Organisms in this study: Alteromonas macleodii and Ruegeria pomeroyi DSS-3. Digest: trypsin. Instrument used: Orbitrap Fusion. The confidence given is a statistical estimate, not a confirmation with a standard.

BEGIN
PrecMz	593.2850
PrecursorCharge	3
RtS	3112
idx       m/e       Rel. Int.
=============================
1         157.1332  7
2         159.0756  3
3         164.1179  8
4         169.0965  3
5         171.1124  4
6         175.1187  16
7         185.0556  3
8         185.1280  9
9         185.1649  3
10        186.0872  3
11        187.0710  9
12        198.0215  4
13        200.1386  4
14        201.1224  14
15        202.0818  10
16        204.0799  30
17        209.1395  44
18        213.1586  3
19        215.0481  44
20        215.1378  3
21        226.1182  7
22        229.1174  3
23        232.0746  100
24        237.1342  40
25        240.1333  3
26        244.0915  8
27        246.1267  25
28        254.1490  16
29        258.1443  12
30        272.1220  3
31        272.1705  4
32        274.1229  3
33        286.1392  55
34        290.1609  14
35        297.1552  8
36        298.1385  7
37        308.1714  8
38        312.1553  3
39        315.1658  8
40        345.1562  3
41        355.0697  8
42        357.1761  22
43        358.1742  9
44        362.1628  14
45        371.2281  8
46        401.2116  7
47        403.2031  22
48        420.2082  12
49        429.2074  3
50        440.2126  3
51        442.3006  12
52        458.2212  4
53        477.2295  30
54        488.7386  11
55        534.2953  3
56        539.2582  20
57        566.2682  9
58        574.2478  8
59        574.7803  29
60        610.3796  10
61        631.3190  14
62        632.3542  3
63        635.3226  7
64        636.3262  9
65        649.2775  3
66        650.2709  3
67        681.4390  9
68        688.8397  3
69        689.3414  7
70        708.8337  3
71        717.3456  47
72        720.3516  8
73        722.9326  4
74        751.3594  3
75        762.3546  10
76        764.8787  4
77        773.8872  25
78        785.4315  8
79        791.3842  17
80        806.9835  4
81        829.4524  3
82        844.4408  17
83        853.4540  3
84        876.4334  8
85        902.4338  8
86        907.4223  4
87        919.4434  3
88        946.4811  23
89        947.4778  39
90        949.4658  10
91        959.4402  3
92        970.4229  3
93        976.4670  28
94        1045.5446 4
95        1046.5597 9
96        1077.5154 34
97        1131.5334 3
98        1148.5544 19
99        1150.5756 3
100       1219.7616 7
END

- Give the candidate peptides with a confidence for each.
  {"AC[+57.0215]IGDIATGQAKDGSGEK": 0.99}

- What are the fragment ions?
  157.1332 → int(IA-CO)
159.0756 → int(TG)
171.1124 → int(IG)
185.1280 → int(IA)
186.0872 → int(GQ)
187.0710 → int(GE)
200.1386 → int(AK)
201.1224 → int(DI-CO)
202.0818 → int(GSG)
204.0799 → a2
229.1174 → int(DI)
232.0746 → b2
246.1267 → int(C[+57.0215]I-CO)
258.1443 → y2-H2O
274.1229 → int(C[+57.0215]I)
286.1392 → int(IGD)
315.1658 → y3-H2O
345.1562 → b3
357.1761 → int(GDIA)
358.1742 → int(ATGQ)
420.2082 → y4
477.2295 → y5
488.7386 → y10 2+
539.2582 → y11 2+
566.2682 → y12-NH3 2+
574.2478 → y6-H2O
574.7803 → y12 2+
631.3190 → y13 2+
688.8397 → y14 2+
708.8337 → y15-NH3 2+
717.3456 → y15 2+
720.3516 → y7
764.8787 → y16-H2O 2+
773.8872 → y16 2+
791.3842 → y8
919.4434 → y9
959.4402 → y10-NH3
970.4229 → b10-NH3
976.4670 → y10
1077.5154 → y11
1131.5334 → y12-NH3
1148.5544 → y12
Further peaks fit a co-eluting peptide: HVAIIMDGNGR (2+, m/z 591.81): y1 175.1187, b2 237.1342, b3 308.1714, y4 403.2031, y7 762.3546, y9 946.4811, y10 1045.5446